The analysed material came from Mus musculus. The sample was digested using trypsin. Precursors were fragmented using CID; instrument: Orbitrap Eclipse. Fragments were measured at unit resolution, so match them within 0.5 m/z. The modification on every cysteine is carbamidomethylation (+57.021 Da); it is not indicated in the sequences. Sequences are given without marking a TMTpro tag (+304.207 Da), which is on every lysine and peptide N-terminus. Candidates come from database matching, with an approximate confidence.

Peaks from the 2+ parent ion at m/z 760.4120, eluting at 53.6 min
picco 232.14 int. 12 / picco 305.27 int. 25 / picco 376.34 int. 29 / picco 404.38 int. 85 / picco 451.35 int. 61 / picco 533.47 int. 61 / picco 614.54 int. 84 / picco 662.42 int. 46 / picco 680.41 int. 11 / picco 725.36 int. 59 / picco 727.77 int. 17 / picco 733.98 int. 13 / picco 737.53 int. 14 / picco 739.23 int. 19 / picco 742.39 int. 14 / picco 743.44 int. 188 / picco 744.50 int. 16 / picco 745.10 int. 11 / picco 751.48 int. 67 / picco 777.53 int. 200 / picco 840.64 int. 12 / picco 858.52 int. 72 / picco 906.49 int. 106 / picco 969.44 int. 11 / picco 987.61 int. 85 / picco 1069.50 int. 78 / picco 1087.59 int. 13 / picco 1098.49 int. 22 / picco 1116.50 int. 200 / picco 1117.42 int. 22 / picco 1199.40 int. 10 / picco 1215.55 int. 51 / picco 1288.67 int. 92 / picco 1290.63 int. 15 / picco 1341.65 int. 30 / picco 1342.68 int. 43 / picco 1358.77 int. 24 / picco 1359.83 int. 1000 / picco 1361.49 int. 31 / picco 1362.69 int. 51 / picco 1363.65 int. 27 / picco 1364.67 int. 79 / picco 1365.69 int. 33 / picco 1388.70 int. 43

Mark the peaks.
451.35,y1 +K
614.54,y2 +Y
743.44,y3 +E
858.52,y4 +D
987.61,y5 +E
1116.50,y6 +E
404.38,b1 +V
533.47,b2 +E
662.42,b3 +E
777.53,b4 +D
906.49,b5 +E
1069.50,b6 +Y
725.36,y3-H2O
1098.49,y6-H2O
376.34,a1
751.48,parent-H2O++
744.50,y3 isotope
1117.42,y6 isotope

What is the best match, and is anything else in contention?
VEEDEYK 0.99

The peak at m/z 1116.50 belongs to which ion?
It is y6 at m/z 1116.50: the last 6 residues (EEDEYK), charge 1+.

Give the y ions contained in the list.
y1, y2, y3, y4, y5 and y6.

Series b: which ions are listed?
b1, b2, b3, b4, b5 and b6.